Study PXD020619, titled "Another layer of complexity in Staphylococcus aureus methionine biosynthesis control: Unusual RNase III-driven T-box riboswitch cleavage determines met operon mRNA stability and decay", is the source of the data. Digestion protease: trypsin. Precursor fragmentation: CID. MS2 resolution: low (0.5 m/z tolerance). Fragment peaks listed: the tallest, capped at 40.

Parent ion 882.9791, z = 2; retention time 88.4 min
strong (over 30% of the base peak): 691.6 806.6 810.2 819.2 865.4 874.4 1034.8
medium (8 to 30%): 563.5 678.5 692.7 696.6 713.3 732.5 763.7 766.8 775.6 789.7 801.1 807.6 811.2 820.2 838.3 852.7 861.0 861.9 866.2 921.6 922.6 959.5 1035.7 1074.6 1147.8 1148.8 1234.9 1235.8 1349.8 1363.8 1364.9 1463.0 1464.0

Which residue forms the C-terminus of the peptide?
K (lysine).

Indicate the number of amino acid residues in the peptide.
Residue count: 15.

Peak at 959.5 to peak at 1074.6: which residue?
Gap 115.1: aspartate (D), residue mass 115.0.

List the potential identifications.
TNSVESLLDDKFIRK
Assignment confidence: near certain
Lower-ranked matches: n/a

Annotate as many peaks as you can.
810.2  b14++
691.6  y5
806.6  y6
874.4  precursor-H2O++
1034.8  y8
775.6  y13++
1234.9  y10
921.6  y7
1235.8  y10 isotope
807.6  y6 isotope
1363.8  y11
563.5  y4
1147.8  y9
692.7  y5 isotope
1074.6  b10
1463.0  y12
959.5  b9
1035.7  y8 isotope
1148.8  y9 isotope
1364.9  y11 isotope
1349.8  b12
922.6  y7 isotope
1464.0  y12 isotope

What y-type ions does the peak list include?
y4, y5, y6, y7, y8, y9, y10, y11, y12 and y13.

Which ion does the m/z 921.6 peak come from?
Ion y7 is the peak at m/z 921.6: the last 7 residues (DDKFIRK), charge 1+.

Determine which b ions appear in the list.
b9, b10, b12 and b14.